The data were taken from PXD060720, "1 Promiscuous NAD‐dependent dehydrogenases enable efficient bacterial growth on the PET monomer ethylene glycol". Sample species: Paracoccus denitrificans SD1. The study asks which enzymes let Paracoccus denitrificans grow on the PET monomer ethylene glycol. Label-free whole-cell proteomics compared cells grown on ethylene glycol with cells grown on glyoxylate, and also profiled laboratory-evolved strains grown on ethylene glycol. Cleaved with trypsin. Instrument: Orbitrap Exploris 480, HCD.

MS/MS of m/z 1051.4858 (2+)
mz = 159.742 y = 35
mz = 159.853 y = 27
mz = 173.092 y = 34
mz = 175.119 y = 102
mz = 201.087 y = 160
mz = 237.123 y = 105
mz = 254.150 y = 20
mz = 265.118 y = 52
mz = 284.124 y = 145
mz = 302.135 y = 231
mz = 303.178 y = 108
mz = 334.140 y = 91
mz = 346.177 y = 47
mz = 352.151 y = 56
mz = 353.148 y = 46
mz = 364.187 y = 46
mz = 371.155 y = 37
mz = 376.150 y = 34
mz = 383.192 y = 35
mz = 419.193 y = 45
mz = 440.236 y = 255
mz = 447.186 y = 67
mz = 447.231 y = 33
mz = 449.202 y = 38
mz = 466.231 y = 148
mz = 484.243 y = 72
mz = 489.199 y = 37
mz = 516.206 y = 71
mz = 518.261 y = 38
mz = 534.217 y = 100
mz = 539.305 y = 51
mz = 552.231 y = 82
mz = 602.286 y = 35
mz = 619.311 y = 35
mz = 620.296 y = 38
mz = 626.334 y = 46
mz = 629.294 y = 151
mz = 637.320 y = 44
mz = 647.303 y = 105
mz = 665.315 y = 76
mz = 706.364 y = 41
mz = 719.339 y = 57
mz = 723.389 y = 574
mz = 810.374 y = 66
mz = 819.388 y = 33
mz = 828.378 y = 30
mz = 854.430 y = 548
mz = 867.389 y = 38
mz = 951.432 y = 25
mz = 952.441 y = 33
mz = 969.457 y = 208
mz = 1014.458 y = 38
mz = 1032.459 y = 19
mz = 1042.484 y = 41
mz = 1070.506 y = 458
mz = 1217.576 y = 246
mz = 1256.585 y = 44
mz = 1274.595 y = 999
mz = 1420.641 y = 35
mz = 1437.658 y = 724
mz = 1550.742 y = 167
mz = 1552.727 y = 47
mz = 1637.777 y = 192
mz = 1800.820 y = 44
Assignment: AETYSLYGFTDMPSVHQR [firm]
Modifications: none
Formula: C93H136N24O30S
Explained intensity: 87%
Bond coverage: 16 of 17
Protein's organism: Paracoccus denitrificans
Fragment annotation: 1274.595 y11, 1437.658 y12, 723.389 y6, 854.430 y7, 1070.506 y9, 440.236 y3, 1217.576 y10, 302.135 b3, 969.457 y8, 1637.777 y14, 1550.742 y13, 201.087 b2, 629.294 y11-NH3++, 284.124 b3-H2O, 303.178 y2, 647.303 b6-H2O, 237.123 int(TY-CO), 175.119 y1, 534.217 b5-H2O, 334.140 int(TYS-H2O), 552.231 b5, 665.315 b6, 447.186 b4-H2O, 810.374 b7-H2O, 719.339 y12++, 352.151 int(TYS), 265.118 int(TY), 539.305 y4, 346.177 int(YSL-H2O), 626.334 y5, 364.187 int(YSL), 637.320 a6, 1256.585 y11-H2O, 706.364 y6-NH3, 1042.484 precursor-H2O++, 867.389 b8-H2O, 1014.458 b9-H2O, 1420.641 y12-NH3, 173.092 a2, 819.388 y14++, 828.378 b7, 1032.459 b9